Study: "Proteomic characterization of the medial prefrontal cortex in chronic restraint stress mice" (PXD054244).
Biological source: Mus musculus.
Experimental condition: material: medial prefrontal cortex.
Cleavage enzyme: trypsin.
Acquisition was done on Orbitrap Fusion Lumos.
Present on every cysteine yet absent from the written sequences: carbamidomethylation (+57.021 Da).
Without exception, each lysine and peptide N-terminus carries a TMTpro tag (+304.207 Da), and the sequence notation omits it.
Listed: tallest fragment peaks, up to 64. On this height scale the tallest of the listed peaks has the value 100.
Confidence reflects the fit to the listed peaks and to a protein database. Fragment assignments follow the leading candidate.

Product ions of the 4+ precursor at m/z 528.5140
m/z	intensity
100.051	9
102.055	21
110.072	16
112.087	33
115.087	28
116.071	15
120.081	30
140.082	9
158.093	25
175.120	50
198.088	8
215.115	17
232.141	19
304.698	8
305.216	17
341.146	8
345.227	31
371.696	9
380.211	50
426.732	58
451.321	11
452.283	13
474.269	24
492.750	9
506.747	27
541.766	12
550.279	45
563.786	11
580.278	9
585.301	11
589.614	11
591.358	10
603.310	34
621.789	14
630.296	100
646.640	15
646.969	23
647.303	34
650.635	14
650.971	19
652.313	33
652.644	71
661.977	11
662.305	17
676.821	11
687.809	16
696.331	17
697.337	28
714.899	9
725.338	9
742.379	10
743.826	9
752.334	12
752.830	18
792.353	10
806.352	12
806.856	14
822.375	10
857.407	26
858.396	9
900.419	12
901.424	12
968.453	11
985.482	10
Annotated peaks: Imm-E at 102.06, Imm-R-NH3 at 112.09, Imm-F at 120.08, y1-NH3 at 158.09, y1 at 175.12, y2-NH3 at 215.12, y2 at 232.14, b2^2 at 304.70, whole tag at 305.22, int(PQD) at 341.15, y3 at 345.23, y6-NH3^2 at 371.70, y6^2 at 380.21, b4^2 at 426.73, b1 at 452.28, y4 at 474.27, y8-H2O^2 at 492.75, b5^2 at 506.75, y9-NH3^2 at 541.77, y9^2 at 550.28, y5-H2O at 585.30, b11^3 at 589.61, b2-NH3 at 591.36, y5 at 603.31, y10-NH3^2 at 621.79, y10^2 at 630.30, b8^2 at 676.82, y11^2 at 687.81, y6-NH3 at 742.38, y12-NH3^2 at 743.83, y12^2 at 752.33, y12^2 M+1 at 752.83, y7-NH3 at 857.41, y8-NH3 at 985.48
Proposed peptide: FREDCPQDREELGR
Match confidence: confident, 99%
Modified residues: only the fixed ones
Elemental formula: C81[13C]7H140N26[15N]2O30S
Precursor error: +3.9 ppm
Intensity explained: 61%
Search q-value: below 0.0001
Protein: FAD-linked sulfhydryl oxidase ALR (Gfer, P56213)
Species: Mus musculus
Neutral mass: 2110.027 Da